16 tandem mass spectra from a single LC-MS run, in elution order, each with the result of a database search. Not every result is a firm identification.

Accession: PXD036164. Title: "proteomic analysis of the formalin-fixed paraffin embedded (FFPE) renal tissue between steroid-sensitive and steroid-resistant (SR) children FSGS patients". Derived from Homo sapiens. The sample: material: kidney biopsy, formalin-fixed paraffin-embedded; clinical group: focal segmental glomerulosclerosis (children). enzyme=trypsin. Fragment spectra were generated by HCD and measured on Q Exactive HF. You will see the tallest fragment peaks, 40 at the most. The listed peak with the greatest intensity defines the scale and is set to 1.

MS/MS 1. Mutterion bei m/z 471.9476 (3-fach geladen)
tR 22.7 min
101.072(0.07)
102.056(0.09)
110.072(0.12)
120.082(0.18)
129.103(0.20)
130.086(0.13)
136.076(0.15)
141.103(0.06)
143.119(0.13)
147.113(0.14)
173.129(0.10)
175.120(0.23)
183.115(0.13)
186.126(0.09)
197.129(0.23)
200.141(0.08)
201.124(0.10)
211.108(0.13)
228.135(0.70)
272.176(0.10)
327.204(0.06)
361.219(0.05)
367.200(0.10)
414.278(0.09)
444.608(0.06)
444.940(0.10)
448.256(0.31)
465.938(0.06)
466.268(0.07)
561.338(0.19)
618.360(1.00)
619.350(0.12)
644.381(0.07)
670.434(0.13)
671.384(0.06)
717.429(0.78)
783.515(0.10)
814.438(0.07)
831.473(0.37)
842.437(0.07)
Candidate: QLEM(+15.99)ILNK(+14.02)PGLK - low
Peak annotations: 147.113 -> y1, 414.278 -> y4, 670.434 -> y6, 783.515 -> y7, 129.103 -> y1-H2O, 130.086 -> y1-NH3, 327.204 -> y6-NH3²⁺, 101.072 -> a1, 465.938 -> p-H2O³⁺, 466.268 -> p-NH3³⁺, 102.056 -> imm. E

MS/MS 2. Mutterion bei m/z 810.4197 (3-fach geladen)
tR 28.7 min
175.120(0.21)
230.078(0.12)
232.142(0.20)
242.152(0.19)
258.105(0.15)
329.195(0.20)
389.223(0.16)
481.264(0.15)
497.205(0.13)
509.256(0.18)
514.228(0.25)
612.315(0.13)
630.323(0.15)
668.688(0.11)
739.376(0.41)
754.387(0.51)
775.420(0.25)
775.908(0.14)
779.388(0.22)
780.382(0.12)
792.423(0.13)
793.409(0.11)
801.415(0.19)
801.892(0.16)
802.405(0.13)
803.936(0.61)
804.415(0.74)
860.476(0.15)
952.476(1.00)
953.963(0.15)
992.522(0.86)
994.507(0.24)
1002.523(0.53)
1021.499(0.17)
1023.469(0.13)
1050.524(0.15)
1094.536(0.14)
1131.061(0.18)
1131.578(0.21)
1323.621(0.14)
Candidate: QLFHPEQLITGK(+14.02)EDAANNYAR - very low
Peak annotations: 175.120 -> y1, 779.388 -> y7, 1323.621 -> y12, 952.476 -> y17²⁺, 1094.536 -> y19²⁺, 242.152 -> b2, 389.223 -> b3, 509.256 -> b4-NH3, 804.415 -> p-H2O³⁺

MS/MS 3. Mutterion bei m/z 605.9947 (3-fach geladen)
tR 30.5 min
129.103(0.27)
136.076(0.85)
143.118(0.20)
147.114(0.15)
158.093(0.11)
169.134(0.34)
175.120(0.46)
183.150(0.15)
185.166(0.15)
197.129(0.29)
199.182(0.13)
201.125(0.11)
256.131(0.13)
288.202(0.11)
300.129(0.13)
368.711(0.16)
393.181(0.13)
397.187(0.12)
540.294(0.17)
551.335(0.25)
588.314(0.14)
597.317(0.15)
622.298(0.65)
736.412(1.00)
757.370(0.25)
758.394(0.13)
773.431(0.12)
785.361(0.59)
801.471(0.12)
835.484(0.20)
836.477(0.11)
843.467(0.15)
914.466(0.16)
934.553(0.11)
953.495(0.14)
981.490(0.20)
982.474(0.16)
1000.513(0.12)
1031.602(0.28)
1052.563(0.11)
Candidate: (+27.99)-RDPPQYPVVPVHLDR - fairly high
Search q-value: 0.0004
Organism: Homo sapiens
Peak annotations: 175.120 -> y1, 540.294 -> y4, 736.412 -> y6, 368.711 -> y6²⁺, 835.484 -> y7, 934.553 -> y8, 1031.602 -> y9, 300.129 -> b2, 397.187 -> b3, 622.298 -> b5, 785.361 -> b6, 393.181 -> b6²⁺, 981.490 -> b8, 158.093 -> y1-NH3, 757.370 -> a6, 953.495 -> a8, 169.134 -> int PV-CO, 197.129 -> int PV, 136.076 -> imm. Y

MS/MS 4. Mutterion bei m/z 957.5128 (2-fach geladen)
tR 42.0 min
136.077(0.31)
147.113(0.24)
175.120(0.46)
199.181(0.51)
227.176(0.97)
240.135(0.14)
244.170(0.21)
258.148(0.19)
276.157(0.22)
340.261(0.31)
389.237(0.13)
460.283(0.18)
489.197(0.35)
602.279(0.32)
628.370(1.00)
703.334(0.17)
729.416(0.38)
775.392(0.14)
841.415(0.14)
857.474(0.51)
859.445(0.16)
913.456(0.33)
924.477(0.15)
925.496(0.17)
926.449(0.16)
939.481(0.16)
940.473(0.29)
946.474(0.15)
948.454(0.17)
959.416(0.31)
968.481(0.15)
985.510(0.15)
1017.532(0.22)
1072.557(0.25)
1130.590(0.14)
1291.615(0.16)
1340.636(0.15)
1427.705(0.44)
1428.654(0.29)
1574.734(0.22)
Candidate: LLLFSD(-18.01)GNSQGATPAAIEK - fairly high
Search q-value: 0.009
Organism: Homo sapiens
Peak annotations: 147.113 -> y1, 276.157 -> y2, 389.237 -> y3, 460.283 -> y4, 628.370 -> y6, 729.416 -> y7, 857.474 -> y9, 1072.557 -> y11, 1340.636 -> y14, 1574.734 -> y16, 227.176 -> b2, 340.261 -> b3, 258.148 -> y2-H2O, 199.181 -> a2, 240.135 -> int PAA

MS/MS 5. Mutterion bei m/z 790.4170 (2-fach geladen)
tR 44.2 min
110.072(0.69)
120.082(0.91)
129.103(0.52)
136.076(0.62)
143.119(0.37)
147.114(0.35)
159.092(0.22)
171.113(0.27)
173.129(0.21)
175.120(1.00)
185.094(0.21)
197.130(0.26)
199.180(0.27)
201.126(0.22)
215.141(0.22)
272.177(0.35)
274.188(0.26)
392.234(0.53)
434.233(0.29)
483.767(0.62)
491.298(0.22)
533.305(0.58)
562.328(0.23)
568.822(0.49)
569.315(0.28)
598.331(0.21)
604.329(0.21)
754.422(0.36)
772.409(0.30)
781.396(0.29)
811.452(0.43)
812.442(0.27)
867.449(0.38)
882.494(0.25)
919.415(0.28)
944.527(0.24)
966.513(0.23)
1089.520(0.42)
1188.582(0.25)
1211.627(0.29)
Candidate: (+27.99)-LLHVAVSDVNDDVR - very low
Peak annotations: 175.120 -> y1, 274.188 -> y2, 919.415 -> y8, 1089.520 -> y10, 1188.582 -> y11, 392.234 -> b3, 491.298 -> b4, 944.527 -> b9-H2O, 781.396 -> p-H2O²⁺, 110.072 -> imm. H

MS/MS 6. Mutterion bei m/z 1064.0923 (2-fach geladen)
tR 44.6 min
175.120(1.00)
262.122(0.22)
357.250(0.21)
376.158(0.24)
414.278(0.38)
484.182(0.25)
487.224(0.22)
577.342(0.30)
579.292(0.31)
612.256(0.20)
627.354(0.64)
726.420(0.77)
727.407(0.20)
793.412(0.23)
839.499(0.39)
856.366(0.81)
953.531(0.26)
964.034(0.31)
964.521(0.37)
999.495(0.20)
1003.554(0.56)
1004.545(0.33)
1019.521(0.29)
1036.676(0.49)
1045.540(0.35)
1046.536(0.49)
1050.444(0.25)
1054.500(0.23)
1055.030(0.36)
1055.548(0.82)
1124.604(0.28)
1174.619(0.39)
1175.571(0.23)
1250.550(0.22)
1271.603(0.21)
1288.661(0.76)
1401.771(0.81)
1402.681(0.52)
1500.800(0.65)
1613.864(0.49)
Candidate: AENGK(+14.02)LVINGNPITIFQER - low
Peak annotations: 175.120 -> y1, 579.292 -> y4, 793.412 -> y6, 1003.554 -> y8, 1174.619 -> y10, 1288.661 -> y11, 1401.771 -> y12, 1500.800 -> y13, 964.034 -> y17²⁺, 627.354 -> b6, 726.420 -> b7, 839.499 -> b8, 953.531 -> b9, 1124.604 -> b11, 1055.548 -> p-NH3²⁺

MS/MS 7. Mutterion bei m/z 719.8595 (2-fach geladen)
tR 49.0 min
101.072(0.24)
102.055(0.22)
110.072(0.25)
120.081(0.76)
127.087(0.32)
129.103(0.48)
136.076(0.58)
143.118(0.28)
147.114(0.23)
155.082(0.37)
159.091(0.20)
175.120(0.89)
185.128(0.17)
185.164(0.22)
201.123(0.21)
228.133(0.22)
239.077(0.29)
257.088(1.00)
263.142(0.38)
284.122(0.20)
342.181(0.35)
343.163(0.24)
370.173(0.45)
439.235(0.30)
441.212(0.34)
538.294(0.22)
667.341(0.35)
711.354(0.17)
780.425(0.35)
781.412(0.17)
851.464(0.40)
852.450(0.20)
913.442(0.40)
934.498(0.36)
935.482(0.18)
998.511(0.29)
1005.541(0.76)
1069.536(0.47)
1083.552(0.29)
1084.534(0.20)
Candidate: (+27.99)-NNIAM(+15.99)ALEVTYR - fairly high
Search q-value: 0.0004
Organism: Homo sapiens
Peak annotations: 175.120 -> y1, 439.235 -> y3, 538.294 -> y4, 667.341 -> y5, 780.425 -> y6, 851.464 -> y7, 998.511 -> y8, 1069.536 -> y9, 257.088 -> b2, 370.173 -> b3, 441.212 -> b4, 934.498 -> y8-CH4SO, 1005.541 -> y9-CH4SO, 239.077 -> b2-H2O, 342.181 -> a3, 711.354 -> p-NH3²⁺, 185.128 -> int IA, 201.123 -> int VT, 228.133 -> int NI, 102.055 -> imm. E, 136.076 -> imm. Y

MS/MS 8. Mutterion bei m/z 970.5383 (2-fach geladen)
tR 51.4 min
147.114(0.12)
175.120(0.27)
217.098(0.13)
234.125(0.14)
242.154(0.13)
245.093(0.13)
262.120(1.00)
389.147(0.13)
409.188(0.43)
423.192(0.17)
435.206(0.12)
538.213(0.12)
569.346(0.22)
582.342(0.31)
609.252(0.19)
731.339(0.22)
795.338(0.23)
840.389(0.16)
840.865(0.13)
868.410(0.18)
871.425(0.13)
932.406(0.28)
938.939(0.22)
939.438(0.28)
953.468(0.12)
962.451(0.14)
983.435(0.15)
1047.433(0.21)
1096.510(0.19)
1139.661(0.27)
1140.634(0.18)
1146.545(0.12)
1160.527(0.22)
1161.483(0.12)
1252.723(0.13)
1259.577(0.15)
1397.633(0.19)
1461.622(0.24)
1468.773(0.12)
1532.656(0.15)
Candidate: LQQ(+0.98)AVM(+15.99)LGALTEVPVPTR - low or LQ(+0.98)QAVM(+15.99)LGALTEVPVPTR - very low
Peak annotations under the best match: 175.120 -> y1, 569.346 -> y5, 1139.661 -> y11, 1252.723 -> y12, 242.154 -> b2, 1468.773 -> b14

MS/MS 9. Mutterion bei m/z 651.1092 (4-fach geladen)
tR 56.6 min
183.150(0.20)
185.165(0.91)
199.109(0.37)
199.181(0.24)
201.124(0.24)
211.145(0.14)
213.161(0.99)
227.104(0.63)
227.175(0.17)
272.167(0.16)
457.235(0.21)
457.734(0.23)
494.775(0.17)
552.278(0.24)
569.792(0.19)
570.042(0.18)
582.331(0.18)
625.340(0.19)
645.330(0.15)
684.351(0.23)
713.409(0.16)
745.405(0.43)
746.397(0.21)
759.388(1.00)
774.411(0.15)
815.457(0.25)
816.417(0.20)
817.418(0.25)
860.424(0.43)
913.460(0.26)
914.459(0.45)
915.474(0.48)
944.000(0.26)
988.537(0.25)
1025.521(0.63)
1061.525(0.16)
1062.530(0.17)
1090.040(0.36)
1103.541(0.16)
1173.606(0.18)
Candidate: VLLPEYGGTK(+14.02)VVLDDKDYFLFR - very low or VLLPEYGGTKVVLD(+14.02)DKDYFLFR - very low
Peak annotations under the best match: 582.331 -> y4, 745.405 -> y5, 860.424 -> y6, 988.537 -> y7, 494.775 -> y7²⁺, 1103.541 -> y8, 552.278 -> y8²⁺, 944.000 -> y16²⁺, 1025.521 -> y17²⁺, 1090.040 -> y18²⁺, 759.388 -> y19³⁺, 569.792 -> y19⁴⁺, 213.161 -> b2, 185.165 -> a2, 199.181 -> int LL-CO, 227.104 -> int PE, 227.175 -> int LL, 570.042 -> y19⁴⁺+i

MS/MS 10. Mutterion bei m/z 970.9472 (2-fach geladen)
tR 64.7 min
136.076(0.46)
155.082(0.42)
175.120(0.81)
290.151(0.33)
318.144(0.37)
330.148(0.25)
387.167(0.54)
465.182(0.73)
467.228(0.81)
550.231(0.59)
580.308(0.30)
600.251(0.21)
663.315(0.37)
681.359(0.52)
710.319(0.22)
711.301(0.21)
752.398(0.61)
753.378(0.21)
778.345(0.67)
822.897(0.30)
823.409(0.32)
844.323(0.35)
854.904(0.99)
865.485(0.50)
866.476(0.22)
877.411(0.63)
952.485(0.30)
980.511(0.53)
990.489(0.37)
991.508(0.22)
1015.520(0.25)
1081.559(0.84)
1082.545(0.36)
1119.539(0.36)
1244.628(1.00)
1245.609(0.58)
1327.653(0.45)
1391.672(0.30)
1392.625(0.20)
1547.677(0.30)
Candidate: (+27.99)-GFPGYM(+15.99)YTDLATIYER - fairly high
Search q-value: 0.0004
Peak annotations: 175.120 -> y1, 467.228 -> y3, 580.308 -> y4, 681.359 -> y5, 752.398 -> y6, 865.485 -> y7, 980.511 -> y8, 1081.559 -> y9, 1244.628 -> y10, 1391.672 -> y11, 854.904 -> y14²⁺, 330.148 -> b3, 387.167 -> b4, 550.231 -> b5, 1327.653 -> y11-CH4SO, 155.082 -> int PG, 318.144 -> int PGY, 465.182 -> int PGYM(+15.99), 136.076 -> imm. Y

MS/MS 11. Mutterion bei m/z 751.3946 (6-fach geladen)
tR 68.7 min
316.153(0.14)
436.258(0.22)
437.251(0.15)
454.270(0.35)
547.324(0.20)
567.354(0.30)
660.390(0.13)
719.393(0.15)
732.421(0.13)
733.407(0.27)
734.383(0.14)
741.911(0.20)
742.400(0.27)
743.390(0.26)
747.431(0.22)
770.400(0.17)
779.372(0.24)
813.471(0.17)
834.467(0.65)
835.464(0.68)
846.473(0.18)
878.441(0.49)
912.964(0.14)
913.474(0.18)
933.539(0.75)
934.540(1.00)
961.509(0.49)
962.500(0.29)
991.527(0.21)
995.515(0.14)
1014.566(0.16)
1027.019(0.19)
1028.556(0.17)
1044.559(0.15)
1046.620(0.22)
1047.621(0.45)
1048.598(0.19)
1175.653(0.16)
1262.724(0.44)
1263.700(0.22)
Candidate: LGEHNIDVLE(+14.02)GNEQFINAAK(+14.02)IITHPNFNGNTLDNDIMLIK - very low or LGEHNIDVLEGNE(+14.02)QFINAAK(+14.02)IITHPNFNGNTLDNDIMLIK - very low or LGEHNIDVLE(+14.02)GNE(+14.02)QFINAAKIITHPNFNGNTLDNDIMLIK - very low
Peak annotations under the best match: 846.473 -> y7, 961.509 -> y8, 1175.653 -> y10, 779.372 -> b7, 878.441 -> b8, 991.527 -> b9

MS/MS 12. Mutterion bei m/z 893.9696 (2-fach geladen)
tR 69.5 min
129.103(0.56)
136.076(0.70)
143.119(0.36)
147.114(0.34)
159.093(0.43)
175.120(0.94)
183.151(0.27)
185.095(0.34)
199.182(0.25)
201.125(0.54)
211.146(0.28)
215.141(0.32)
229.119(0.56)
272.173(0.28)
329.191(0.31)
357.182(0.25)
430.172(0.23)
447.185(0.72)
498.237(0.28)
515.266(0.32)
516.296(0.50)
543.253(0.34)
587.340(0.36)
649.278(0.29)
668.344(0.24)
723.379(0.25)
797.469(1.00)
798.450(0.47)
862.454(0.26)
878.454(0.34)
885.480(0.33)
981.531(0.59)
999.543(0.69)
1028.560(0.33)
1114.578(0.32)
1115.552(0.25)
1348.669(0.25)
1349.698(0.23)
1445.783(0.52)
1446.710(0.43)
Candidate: IDIPSFDW(+15.99)PIAPFPR - medium
Peak annotations: 175.120 -> y1, 272.173 -> y2, 516.296 -> y4, 587.340 -> y5, 797.469 -> y7, 999.543 -> y8, 1114.578 -> y9, 1348.669 -> y11, 229.119 -> b2, 201.125 -> a2, 159.093 -> imm. W

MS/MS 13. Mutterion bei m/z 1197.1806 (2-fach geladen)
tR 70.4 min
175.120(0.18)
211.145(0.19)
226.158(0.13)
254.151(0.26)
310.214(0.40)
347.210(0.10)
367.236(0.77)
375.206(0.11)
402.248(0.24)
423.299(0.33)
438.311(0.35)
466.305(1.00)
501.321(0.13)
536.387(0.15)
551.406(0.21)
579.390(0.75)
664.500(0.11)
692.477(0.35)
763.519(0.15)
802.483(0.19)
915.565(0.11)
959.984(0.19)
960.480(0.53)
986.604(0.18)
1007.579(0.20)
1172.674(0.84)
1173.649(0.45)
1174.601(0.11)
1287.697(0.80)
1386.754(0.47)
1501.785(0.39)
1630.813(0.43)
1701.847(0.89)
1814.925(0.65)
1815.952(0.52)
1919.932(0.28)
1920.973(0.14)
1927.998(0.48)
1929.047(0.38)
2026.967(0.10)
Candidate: K(+27.99)PLVIIAEDVDGEALSTLVLNR - fairly high
Organism: Homo sapiens
Peak annotations: 175.120 -> y1, 402.248 -> y3, 501.321 -> y4, 802.483 -> y7, 915.565 -> y8, 986.604 -> y9, 1172.674 -> y11, 1287.697 -> y12, 1386.754 -> y13, 1501.785 -> y14, 1630.813 -> y15, 1701.847 -> y16, 1814.925 -> y17, 254.151 -> b2, 367.236 -> b3, 466.305 -> b4, 579.390 -> b5, 692.477 -> b6, 763.519 -> b7, 1007.579 -> b9, 226.158 -> a2, 438.311 -> a4, 211.145 -> int PL, 310.214 -> int PLV, 423.299 -> int PLVI, 536.387 -> int PLVII

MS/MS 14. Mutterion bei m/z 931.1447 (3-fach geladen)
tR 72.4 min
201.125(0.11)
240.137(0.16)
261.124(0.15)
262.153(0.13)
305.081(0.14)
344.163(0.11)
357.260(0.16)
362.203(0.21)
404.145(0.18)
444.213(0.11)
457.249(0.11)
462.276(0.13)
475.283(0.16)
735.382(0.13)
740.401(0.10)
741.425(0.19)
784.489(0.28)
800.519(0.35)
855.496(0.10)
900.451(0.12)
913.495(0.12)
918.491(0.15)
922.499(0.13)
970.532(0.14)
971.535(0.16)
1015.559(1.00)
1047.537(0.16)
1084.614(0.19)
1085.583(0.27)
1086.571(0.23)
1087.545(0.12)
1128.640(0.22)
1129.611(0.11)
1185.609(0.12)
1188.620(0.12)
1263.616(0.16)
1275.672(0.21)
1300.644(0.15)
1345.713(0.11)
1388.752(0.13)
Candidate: SLQDIIAILGM(+15.99)DELSEEDK(+100.02)LTVSR - low
Peak annotations: 262.153 -> y2, 462.276 -> y4, 918.491 -> y7, 1047.537 -> y8, 1263.616 -> y10, 201.125 -> b2, 444.213 -> b4, 741.425 -> b7, 1300.644 -> b23-NH3²⁺

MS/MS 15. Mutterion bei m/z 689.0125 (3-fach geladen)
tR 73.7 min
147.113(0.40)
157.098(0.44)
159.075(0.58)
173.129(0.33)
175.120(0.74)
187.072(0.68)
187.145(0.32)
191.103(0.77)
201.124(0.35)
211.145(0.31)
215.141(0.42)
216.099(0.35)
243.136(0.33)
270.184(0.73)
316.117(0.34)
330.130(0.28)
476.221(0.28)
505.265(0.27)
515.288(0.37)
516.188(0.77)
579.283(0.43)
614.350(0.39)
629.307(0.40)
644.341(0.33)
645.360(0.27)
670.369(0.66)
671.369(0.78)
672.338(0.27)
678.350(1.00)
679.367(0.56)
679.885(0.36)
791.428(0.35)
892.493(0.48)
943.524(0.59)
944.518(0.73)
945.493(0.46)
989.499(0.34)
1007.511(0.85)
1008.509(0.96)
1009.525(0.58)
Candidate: DAEEAISQTIDTIVD(+57.02)M(+15.99)IK - medium
Peak annotations: 147.113 -> y1, 579.283 -> y4, 678.350 -> y5, 791.428 -> y6, 892.493 -> y7, 1007.511 -> y8, 187.072 -> b2, 316.117 -> b3, 516.188 -> b5, 515.288 -> y4-CH4SO, 614.350 -> y5-CH4SO, 989.499 -> y8-H2O, 159.075 -> a2, 330.130 -> int AEE, 1008.509 -> y8+i

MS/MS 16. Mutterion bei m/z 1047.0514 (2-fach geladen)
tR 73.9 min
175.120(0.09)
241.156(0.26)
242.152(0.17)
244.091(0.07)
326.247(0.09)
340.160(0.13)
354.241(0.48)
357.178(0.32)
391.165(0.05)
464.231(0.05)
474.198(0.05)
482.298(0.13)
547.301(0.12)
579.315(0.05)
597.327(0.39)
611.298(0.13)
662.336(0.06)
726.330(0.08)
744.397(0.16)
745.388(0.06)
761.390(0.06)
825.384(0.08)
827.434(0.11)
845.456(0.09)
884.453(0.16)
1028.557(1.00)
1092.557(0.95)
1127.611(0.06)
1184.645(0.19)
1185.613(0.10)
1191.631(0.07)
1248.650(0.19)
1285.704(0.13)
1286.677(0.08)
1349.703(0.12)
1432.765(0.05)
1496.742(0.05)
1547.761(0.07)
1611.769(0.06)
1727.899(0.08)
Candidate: (+27.99)-VILQDFTGVPAVVDFAAM(+15.99)R - fairly high
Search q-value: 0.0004
Organism: Homo sapiens
Peak annotations: 175.120 -> y1, 464.231 -> y4, 611.298 -> y5, 726.330 -> y6, 825.384 -> y7, 1092.557 -> y10, 1191.631 -> y11, 1248.650 -> y12, 1349.703 -> y13, 1496.742 -> y14, 1611.769 -> y15, 241.156 -> b2, 354.241 -> b3, 482.298 -> b4, 597.327 -> b5, 744.397 -> b6, 845.456 -> b7, 547.301 -> y5-CH4SO, 1028.557 -> y10-CH4SO, 1184.645 -> y12-CH4SO, 1285.704 -> y13-CH4SO, 1432.765 -> y14-CH4SO, 579.315 -> b5-H2O, 827.434 -> b7-H2O, 884.453 -> b8-H2O, 326.247 -> a3, 242.152 -> int LQ, 357.178 -> int LQD, 391.165 -> int QDF